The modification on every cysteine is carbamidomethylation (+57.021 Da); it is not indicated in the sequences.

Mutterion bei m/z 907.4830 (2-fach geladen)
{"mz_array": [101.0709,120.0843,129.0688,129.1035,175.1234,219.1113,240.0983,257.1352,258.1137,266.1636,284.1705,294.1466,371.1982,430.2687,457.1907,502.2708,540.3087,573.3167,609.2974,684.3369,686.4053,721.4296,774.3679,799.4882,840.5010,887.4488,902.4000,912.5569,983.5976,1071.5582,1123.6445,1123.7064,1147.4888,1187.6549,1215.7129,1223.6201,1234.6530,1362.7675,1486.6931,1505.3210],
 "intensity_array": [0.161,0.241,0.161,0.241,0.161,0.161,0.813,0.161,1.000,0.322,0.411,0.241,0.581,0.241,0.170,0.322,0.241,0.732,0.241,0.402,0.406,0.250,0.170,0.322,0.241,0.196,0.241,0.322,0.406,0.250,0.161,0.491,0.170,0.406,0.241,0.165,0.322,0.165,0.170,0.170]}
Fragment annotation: 101.0709 = imm(Q); 219.1113 = internal-AF; 240.0983 = b2-H2O; 284.1705 = y2; 371.1982 = b3; 502.2708 = y4; 573.3167 = y5; 609.2974 = b5-H2O; 684.3369 = b6; 686.4053 = y6; 799.4882 = y7; 902.4000 = b8; 912.5569 = y8; 983.5976 = y9; 1187.6549 = y11
Proposed sequence: [+42.0106]-SQIQQGM[+15.9949]ALLIAAFHK
Confidence: high
Mods: acetylation on the N-terminus and oxidation on M7
Elemental formula: C81H132N22O23S
Calculated mass: 1812.9556 Da
Error: -2.3 ppm
Matched intensity: 48%
Bond coverage: 10 of 15
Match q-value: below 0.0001

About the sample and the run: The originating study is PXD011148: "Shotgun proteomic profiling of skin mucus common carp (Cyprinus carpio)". Sample origin: Cyprinus carpio. Recorded for this sample: material: skin mucus; treatment: non-exposed control; group: non-exposed control. Digestion: trypsin. Recorded on TripleTOF 5600.